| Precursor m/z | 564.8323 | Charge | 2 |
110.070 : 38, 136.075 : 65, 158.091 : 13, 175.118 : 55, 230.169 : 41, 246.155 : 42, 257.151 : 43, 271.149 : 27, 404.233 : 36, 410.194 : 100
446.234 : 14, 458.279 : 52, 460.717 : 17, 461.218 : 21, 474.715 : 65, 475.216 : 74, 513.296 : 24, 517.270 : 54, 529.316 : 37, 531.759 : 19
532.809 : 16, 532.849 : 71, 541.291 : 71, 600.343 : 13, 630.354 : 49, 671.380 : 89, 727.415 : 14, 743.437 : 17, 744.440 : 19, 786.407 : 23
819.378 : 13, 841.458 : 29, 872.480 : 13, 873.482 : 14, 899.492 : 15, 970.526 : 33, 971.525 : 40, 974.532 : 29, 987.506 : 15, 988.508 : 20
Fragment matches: 175.118 = y1, 600.343 = y5, 671.380 = y6, 786.407 = y7, 458.279 = b2, 529.316 = b3, 727.415 = b5, 841.458 = b6, 158.091 = y1-NH3, 230.169 = tag ion
Rank 1: (+229.16)-LDAPTNLR
Certainty: near certain, 99%
Formula: C46[13C]4H86N13[15N]O15
Monoisotopic mass: 1127.6502 Da
Precursor error: -0.1 ppm
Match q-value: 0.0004
Organism: Felis catus
Apparently also in the isolation window: (+229.16)-SSHYDELLAAEAR [z=3] - 246.155 = y2, 404.233 = b2, 446.234 = y4, 517.270 = y5, 541.291 = b3, 630.354 = y6, 743.437 = y7, 819.378 = b5, 872.480 = y8, 987.506 = y9

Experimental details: The origin of the sample is Felis catus. Digestion was done with trypsin. For these measurements the instrument was Orbitrap Fusion Lumos.